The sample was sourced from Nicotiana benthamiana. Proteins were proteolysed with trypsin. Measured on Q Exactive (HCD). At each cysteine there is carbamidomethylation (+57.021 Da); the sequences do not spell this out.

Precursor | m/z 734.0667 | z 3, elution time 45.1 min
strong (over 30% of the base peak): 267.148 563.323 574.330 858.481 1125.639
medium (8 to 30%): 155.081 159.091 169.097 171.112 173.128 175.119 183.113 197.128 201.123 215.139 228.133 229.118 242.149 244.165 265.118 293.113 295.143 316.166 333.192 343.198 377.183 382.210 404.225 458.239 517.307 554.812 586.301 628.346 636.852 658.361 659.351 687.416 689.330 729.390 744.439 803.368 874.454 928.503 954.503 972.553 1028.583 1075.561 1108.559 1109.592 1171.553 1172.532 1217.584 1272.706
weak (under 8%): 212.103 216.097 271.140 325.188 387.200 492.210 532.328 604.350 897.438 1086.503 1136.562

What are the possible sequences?
AAVTPAFAAQFPGLNGLGLSAAR
Confidence: high, 99%
Close rivals: none in contention

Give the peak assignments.
175.119 y1 | 404.225 y4 | 517.307 y5 | 574.330 y6 | 687.416 y7 | 744.439 y8 | 858.481 y9 | 1028.583 y11 | 1125.639 y12 | 563.323 y12^2 | 1272.706 y13 | 636.852 y13^2 | 242.149 b3 | 343.198 b4 | 658.361 b7 | 729.390 b8 | 1075.561 b11 | 387.200 y4-NH3 | 554.812 y12-NH3^2 | 628.346 y13-NH3^2 | 325.188 b4-H2O | 155.081 PG internal | 169.097 PA internal | 171.112 AV internal | 173.128 VT-CO internal | 183.113 VT-H2O internal | 201.123 VT internal | 228.133 LN internal | 271.140 AAQ internal | 316.166 PAF internal | 382.210 PGLN internal | 458.239 PAFAA internal | 586.301 PAFAAQ internal

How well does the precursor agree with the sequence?
The calculated m/z is 734.0673, so the error is -0.8 ppm.

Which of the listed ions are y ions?
y1, y4, y5, y6, y7, y8, y9, y11, y12 and y13.

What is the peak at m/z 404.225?
The ion y4 accounts for m/z 404.225: the last 4 residues (SAAR), charge 1+.